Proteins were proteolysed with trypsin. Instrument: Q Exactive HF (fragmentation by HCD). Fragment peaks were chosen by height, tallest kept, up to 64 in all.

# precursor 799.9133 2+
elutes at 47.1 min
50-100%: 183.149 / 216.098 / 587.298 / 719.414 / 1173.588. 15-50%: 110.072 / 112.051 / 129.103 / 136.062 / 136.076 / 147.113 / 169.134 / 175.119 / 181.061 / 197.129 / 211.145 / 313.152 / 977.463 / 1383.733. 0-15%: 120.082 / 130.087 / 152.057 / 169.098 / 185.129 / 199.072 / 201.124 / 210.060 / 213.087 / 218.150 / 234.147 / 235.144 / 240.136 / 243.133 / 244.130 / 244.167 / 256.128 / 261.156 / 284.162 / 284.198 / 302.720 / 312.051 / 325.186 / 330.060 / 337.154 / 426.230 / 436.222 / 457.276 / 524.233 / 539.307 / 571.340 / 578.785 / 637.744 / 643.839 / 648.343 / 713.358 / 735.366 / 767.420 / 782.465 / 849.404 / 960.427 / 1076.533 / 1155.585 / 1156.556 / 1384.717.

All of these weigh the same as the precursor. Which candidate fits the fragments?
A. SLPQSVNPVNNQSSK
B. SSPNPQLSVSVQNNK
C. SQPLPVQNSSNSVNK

Candidate C. Matched b and y ions stand at 6 for A, 2 for B and 13 for C.

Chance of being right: 99%
Peak labels:
129.103 y1-H2O
130.087 y1-NH3
147.113 y1
169.134 internal PV-CO
183.149 internal PL-CO
197.129 internal PV
199.072 b2-NH3
211.145 internal PL
216.098 b2
244.130 y2-NH3
261.156 y2
313.152 b3
325.186 internal PVQ
426.230 b4
578.785 y11-NH3²⁺
587.298 y11²⁺
643.839 y12²⁺
735.366 y7
849.404 y8
960.427 y9-NH3
977.463 y9
1076.533 y10
1155.585 y11-H2O
1156.556 y11-NH3
1173.588 y11
1383.733 y13